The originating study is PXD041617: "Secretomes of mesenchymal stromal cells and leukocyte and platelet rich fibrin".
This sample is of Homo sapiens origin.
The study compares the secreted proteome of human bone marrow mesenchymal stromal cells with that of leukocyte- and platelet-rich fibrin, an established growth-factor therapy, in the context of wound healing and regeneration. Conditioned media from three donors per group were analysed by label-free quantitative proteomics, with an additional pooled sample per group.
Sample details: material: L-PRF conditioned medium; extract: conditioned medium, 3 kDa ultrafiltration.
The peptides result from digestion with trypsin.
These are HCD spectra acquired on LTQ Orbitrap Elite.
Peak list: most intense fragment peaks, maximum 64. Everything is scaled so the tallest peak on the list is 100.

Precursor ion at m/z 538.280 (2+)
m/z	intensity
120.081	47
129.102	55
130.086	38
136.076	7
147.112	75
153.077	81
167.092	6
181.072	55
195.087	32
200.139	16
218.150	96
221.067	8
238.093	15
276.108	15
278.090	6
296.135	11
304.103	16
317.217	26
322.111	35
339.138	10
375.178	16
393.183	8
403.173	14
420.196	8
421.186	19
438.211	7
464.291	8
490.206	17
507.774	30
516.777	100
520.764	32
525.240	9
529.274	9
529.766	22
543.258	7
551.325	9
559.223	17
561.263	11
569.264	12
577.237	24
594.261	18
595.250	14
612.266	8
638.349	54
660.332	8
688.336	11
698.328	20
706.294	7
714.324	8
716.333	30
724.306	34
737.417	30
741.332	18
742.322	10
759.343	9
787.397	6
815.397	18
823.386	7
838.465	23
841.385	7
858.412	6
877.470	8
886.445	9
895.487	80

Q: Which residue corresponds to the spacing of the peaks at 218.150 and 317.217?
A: For a gap of 99.067, the match is valine (V), with residue mass 99.068.

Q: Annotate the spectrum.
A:
mz,ion
147.112,y1
218.150,y2
317.217,y3
638.349,y6
737.417,y7
838.465,y8
895.487,y9
181.072,b1
238.093,b2
339.138,b3
438.211,b4
525.240,b5
612.266,b6
759.343,b7
858.412,b8
129.102,y1-H2O
130.086,y1-NH3
200.139,y2-H2O
877.470,y9-H2O
420.196,b4-H2O
594.261,b6-H2O
741.332,b7-H2O
153.077,a1
529.274,p-H2O++
529.766,p-NH3++
120.081,imm F

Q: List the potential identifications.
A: [Carbamyl]-HGTVSSFVAK (highly likely, 85%)

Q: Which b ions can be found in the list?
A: b1, b2, b3, b4, b5, b6, b7 and b8.

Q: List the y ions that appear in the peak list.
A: y1, y2, y3, y6, y7, y8 and y9.

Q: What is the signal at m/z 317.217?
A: The ion observed at m/z 317.217 is y3. It represents the last 3 residues (VAK), charge 1+.